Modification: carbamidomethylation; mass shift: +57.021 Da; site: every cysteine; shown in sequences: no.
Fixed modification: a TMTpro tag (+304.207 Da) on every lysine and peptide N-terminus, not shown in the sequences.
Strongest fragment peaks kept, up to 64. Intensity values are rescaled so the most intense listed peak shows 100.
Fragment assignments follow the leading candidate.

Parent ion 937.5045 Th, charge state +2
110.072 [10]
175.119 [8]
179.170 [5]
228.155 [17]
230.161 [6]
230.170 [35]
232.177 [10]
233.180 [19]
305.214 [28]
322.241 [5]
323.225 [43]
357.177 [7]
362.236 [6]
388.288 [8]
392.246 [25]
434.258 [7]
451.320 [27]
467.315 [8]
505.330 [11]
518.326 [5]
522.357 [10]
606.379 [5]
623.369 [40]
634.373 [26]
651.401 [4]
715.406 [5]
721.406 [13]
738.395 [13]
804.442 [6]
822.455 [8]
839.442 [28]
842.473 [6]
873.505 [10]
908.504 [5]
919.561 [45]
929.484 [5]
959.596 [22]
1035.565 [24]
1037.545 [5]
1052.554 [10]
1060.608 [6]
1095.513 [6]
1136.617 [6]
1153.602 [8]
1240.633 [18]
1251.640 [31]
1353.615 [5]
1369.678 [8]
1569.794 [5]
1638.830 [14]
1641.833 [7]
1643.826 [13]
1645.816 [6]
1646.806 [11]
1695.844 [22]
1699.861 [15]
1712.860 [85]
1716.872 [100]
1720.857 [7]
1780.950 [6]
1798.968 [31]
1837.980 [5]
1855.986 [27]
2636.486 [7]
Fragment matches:
623.369: y3
1251.640: b9
1798.968: b11
305.214: tag ion
839.442: y5
634.373: b3
392.246: b1
1035.565: b7
1240.633: y9
721.406: b4
738.395: y4
505.330: b2
1052.554: y7
822.455: b5
1369.678: y10
1153.602: y8
1780.950: b11-H2O
842.473: b10++
804.442: b5-H2O
1136.617: b8
606.379: a3
First choice: SLESTNVTDKDG (99%)
Modifications: only the fixed ones | Explained intensity: 34% | Bond coverage: 10 of 11 | Protein: Cysteine and glycine-rich protein 3 (CSRP3, A0A9F2W7M5) | Protein's organism: Python bivittatus | Residues whose order the peaks leave open: N6-V7

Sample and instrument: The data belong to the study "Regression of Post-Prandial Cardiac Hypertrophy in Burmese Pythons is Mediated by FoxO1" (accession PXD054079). Organism: Python bivittatus. The sample: material: heart ventricle tissue; mixed: pooled feeding timepoints (TMT multiplex). The digesting enzyme was trypsin. The instrument used was Q Exactive HF-X. Where isotope peaks gave a fragment's charge, it was converted to its singly charged m/z.